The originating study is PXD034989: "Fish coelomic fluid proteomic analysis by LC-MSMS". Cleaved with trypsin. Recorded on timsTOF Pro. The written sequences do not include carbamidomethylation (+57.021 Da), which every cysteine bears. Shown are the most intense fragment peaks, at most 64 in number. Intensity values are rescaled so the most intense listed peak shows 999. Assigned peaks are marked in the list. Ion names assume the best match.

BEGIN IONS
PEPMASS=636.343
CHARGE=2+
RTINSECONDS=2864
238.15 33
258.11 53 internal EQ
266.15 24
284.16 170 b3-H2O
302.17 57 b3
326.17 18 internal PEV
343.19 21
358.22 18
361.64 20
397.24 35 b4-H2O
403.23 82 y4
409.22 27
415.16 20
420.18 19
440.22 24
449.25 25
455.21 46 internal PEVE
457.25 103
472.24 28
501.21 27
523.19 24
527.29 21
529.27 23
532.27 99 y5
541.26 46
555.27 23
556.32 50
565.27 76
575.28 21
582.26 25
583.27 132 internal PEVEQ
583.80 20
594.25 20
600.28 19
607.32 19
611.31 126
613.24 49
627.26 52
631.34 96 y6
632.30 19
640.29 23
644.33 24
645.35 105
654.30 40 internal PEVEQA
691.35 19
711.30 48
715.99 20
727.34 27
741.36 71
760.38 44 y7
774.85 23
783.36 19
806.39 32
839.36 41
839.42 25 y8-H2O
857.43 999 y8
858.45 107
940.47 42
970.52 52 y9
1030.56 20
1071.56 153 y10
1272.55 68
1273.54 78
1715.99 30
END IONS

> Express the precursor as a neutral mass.
1270.671 Da; that is (m/z − 1.00728) times 2.

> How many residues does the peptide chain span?
A total of 12 residues.

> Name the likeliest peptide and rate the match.
#1 SITIPEVEQAGK: near certain

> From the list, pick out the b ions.
b3.

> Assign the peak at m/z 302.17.
The peak at m/z 302.17 is b3: the first 3 residues (SIT), charge 1+.